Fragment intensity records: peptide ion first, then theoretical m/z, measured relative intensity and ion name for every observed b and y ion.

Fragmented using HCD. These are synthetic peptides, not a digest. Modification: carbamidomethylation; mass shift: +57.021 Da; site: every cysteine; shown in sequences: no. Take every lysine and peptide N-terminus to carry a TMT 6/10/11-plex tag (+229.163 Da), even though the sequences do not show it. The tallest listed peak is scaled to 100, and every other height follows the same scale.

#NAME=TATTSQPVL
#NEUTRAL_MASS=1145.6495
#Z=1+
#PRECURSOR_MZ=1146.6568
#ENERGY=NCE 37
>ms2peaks
    231.170;10 = y2
    328.223;24 = y3
    331.218;83 = b1
    402.255;93 = b2
    503.303;100 = b3
    604.350;93 = b4
    691.382;95 = b5
    819.441;99 = b6
//

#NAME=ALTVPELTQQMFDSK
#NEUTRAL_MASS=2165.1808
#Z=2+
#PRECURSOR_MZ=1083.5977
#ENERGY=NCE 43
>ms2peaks
    301.207;68 = b1
    376.276;15 = y1
    414.291;70 = b2
    463.308;63 = y2
    515.339;100 = b3
    578.335;10 = y3
    614.407;26 = b4
    725.403;11 = y4
    840.503;5 = b6
    856.444;10 = y5
    953.587;3 = b7
    984.502;4 = y6
    1213.608;4 = y8
    1552.788;2 = y11
//

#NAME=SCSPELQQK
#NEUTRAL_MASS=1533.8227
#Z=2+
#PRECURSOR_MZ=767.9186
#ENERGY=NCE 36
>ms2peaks
    317.202;33 = b1
    376.276;70 = y1
    477.233;52 = b2
    504.334;58 = y2
    564.265;80 = b3
    632.393;55 = y3
    745.477;34 = y4
    790.360;71 = b5
    903.444;51 = b6
    971.572;100 = y6
    1031.503;44 = b7
    1058.604;26 = y7
    1159.562;34 = b8
    1218.635;30 = y8
//

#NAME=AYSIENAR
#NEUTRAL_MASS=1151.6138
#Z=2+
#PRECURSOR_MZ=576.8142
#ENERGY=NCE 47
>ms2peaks
    175.119;96 = y1
    246.156;20 = y2
    301.207;58 = b1
    360.199;42 = y3
    464.271;47 = b2
    489.242;8 = y4
    551.303;100 = b3
    602.326;6 = y5
    664.387;26 = b4
    689.358;10 = y6
    793.429;19 = b5
    852.421;8 = y7
    907.472;5 = b6
//

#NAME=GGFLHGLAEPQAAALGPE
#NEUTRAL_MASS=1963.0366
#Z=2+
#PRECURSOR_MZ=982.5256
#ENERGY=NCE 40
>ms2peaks
    148.060;3 = y1
    245.113;77 = y2
    287.192;3 = b1
    302.135;22 = y3
    344.213;10 = b2
    491.282;70 = b3
    556.309;95 = b9²⁺
    604.366;100 = b4
    604.835;22 = b10²⁺
    668.864;28 = b11²⁺
    704.383;12 = b12²⁺
    739.901;3 = b13²⁺
    741.424;50 = b5
    798.446;53 = b6
    911.530;45 = b7
    982.567;37 = b8
    1111.610;48 = b9
    1336.721;2 = b11
//

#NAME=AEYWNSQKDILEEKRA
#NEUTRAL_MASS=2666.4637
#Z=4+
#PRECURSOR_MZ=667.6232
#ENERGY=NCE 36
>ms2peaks
    301.207;9 = b1
    302.211;55 = y3²⁺
    366.732;27 = y4²⁺
    430.250;18 = b2
    544.337;100 = y7²⁺
    593.313;27 = b3
    790.909;45 = b9²⁺
//

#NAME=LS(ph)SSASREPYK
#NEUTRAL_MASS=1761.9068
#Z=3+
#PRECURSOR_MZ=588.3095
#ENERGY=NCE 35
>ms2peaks
    270.173;4 = y2²⁺
    318.700;28 = y3²⁺
    343.254;21 = b1
    376.276;43 = y1
    461.271;3 = y5²⁺
    499.747;13 = b7²⁺
    504.787;16 = y6²⁺
    539.339;25 = y2
    540.306;25 = y7²⁺
    564.268;15 = b8²⁺
    583.822;14 = y8²⁺
    627.338;65 = y9²⁺
    636.392;100 = y3
    765.434;26 = y4
//

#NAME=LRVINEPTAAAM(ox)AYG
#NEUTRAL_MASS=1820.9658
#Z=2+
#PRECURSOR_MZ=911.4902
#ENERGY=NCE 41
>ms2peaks
    239.103;32 = y2
    310.140;4 = y3
    343.254;16 = b1
    499.355;20 = b2
    526.327;34 = b7²⁺
    576.851;90 = b8²⁺
    612.369;100 = b9²⁺
    647.888;78 = b10²⁺
    683.406;20 = b11²⁺
    711.508;6 = b4
    825.551;14 = b5
    954.593;32 = b6
    1152.694;10 = b8
    1223.731;8 = b9
    1294.768;8 = b10
//

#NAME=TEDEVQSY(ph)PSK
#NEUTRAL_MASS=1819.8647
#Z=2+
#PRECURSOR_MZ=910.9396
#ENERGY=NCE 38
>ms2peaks
    331.218;18 = b1
    376.276;40 = y1
    460.260;21 = b2
    463.308;7 = y2
    560.361;100 = y3
    575.287;76 = b3
    704.330;56 = b4
    803.398;43 = b5
    890.422;19 = y5
    931.457;30 = b6
    1018.481;18 = y6
    1117.549;6 = y7
    1246.592;3 = y8
    1261.519;6 = b8
    1361.619;3 = y9
    1490.661;2 = y10
//

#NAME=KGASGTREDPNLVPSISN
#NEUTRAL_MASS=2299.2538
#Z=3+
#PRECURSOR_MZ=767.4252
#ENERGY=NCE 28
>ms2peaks
    133.061;3 = y1
    220.093;8 = y2
    333.177;2 = y3
    517.262;38 = y5
    616.330;3 = y6
    680.883;34 = b9²⁺
    729.414;2 = y7
    786.431;5 = b11²⁺
    842.973;28 = b12²⁺
    843.457;19 = y8
    892.507;100 = b13²⁺
    940.510;1 = y9
    984.549;9 = b15²⁺
    1041.091;6 = b16²⁺
    1084.607;2 = b17²⁺
    1360.759;1 = b9
//

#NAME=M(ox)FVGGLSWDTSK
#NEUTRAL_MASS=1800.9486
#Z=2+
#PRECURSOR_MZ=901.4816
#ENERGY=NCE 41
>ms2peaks
    376.276;56 = y1
    377.206;21 = b1
    463.308;47 = y2
    524.274;16 = b2
    564.355;100 = y3
    623.342;8 = b3
    679.382;33 = y4
    737.385;3 = b5
    865.462;27 = y5
    952.494;30 = y6
    1065.578;7 = y7
    1122.599;14 = y8
    1179.621;39 = y9
    1278.689;13 = y10
    1425.758;7 = y11
//